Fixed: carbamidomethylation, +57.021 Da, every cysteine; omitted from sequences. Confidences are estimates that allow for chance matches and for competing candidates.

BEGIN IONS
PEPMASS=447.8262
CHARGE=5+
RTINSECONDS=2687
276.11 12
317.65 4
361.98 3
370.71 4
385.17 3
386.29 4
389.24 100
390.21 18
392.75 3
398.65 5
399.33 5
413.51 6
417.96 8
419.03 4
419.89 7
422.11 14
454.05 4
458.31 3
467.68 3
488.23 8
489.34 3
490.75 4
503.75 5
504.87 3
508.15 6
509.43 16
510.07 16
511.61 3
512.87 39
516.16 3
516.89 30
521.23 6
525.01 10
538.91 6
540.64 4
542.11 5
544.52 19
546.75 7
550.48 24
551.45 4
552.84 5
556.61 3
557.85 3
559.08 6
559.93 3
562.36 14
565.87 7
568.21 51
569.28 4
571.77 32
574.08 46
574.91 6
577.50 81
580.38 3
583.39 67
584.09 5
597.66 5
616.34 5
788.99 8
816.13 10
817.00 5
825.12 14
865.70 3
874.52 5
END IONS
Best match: GNSDRPLNDNQWHNVVITR
Posterior probability: 0.95
Not ruled out: none
Molecular formula: C94H147N33O31; Monoisotopic mass: 2234.0941 Da; Precursor error: +0.2 ppm; Matched intensity: 30%; Bonds covered: 4 of 18; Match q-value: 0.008; Measured neutral mass: 2234.095 Da
What each peak is:
mz,ion
276.11,y2
389.24,y3
390.21,y3 iso1
488.23,y4
489.34,y4 iso1
550.48,b14^3
583.39,b15^3
825.12,b14^2

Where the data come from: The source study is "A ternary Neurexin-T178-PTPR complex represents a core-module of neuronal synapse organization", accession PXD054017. Species in the dataset: Mus musculus and Rattus norvegicus. Sample conditions: material: brain membrane fraction; treatment: affinity purification with anti-NRX3; method: Orbitrap Elite, CID top10. Digest: trypsin. MS2 resolution: low (0.5 m/z tolerance).